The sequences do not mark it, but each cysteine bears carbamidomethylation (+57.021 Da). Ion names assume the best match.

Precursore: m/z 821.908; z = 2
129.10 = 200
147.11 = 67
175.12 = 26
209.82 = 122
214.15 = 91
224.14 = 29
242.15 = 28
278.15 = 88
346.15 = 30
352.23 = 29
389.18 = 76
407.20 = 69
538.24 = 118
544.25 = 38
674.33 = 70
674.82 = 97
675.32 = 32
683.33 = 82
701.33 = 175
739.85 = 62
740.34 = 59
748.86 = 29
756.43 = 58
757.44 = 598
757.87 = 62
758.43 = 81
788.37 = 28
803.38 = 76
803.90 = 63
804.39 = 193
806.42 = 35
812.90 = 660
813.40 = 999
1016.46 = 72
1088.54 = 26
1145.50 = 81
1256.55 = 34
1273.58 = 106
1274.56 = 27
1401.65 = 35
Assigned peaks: {"147.11": "y1", "278.15": "y2", "407.20": "y3", "538.24": "y4", "788.37": "y6", "1016.46": "y8", "1145.50": "y9", "1273.58": "y10", "1401.65": "y11", "701.33": "y11++", "757.87": "y12++", "242.15": "b2", "683.33": "b11++", "748.86": "b12++", "129.10": "y1-H2O", "389.18": "y3-H2O", "1256.55": "y10-NH3", "224.14": "b2-H2O", "352.23": "b3-H2O", "1088.54": "b9-NH3", "674.33": "b11-H2O++", "674.82": "b11-NH3++", "739.85": "b12-H2O++", "740.34": "b12-NH3++", "214.15": "a2", "812.90": "precursor-H2O++", "813.40": "precursor-NH3++"}
Proposed sequence: QLKQENNHLMEMK - 0.99
Modifications: none | Elemental formula: C68H115N21O22S2 | Theoretical neutral mass: 1641.7967 Da | Source protein: Rho-associated protein kinase 2 (ROCK2, O75116) | Position in protein: 826-838 | Species: Homo sapiens | Observed mass: 1641.801 Da | Residues the ladder does not order: H8-L9

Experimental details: Source species: Homo sapiens. Recorded for this sample: material: cultured breast cancer cells. The protein sample was treated with trypsin for digestion. Fragmentation was done with HCD.